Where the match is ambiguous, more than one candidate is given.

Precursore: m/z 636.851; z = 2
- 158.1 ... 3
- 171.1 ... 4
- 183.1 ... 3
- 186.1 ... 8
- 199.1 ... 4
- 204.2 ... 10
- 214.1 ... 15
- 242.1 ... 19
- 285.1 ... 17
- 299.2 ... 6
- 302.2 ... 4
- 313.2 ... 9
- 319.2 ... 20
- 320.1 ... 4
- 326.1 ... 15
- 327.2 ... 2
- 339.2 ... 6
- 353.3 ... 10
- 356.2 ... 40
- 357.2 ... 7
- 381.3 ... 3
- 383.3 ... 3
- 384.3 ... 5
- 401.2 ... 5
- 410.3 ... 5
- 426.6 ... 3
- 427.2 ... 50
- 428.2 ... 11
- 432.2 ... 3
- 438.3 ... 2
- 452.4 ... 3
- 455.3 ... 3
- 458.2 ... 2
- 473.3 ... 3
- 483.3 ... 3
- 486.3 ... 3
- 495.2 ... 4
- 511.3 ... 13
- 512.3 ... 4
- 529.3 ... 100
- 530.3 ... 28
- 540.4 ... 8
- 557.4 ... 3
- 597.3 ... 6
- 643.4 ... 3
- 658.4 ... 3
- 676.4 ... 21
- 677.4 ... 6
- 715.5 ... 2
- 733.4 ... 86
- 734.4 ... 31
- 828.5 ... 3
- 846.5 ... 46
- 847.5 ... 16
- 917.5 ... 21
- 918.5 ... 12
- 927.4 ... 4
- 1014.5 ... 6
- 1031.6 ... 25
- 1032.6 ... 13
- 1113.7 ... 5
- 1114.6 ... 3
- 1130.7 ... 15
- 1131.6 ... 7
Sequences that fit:
1) [Carbamyl]-VVNALGFPIDGK: fairly high
Formula: C58H93N15O17
Theoretical neutral mass: 1271.6874 Da
Explained intensity: 84%
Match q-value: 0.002
Stretches of unproven order: G11-K12
Ions assigned:
186.1 y2-H2O
204.2 y2
214.1 a2
242.1 b2
302.2 y3-NH3
319.2 y3
339.2 b3-NH3
356.2 b3
357.2 b3 isotope
410.3 b4-NH3
427.2 b4
428.2 b4 isotope
432.2 y4
511.3 y5-H2O
529.3 y5
530.3 y5 isotope
540.4 b5
597.3 b6
658.4 y6-H2O
676.4 y6
677.4 y6 isotope
715.5 y7-H2O
733.4 y7
734.4 y7 isotope
828.5 y8-H2O
846.5 y8
847.5 y8 isotope
917.5 y9
918.5 y9 isotope
1014.5 y10-NH3
1031.6 y10
1032.6 y10 isotope
1113.7 y11-NH3
1114.6 y11-NH3 isotope
1130.7 y11
1131.6 y11 isotope

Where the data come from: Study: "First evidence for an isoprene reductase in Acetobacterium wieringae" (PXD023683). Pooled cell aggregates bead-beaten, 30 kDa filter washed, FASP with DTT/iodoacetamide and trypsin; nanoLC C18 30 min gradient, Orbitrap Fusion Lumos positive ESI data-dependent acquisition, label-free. Experimental condition: organism: enrichment culture (Acetobacterium wieringae and Comamonas sp.); material: cells; medium: H2/bicarbonate minimal medium; treatment: isoprene; time: 10 days. Peptides were produced with trypsin as the protease. Acquired on Orbitrap Fusion Lumos with HCD. Expect fragment mass errors of up to 0.5 m/z.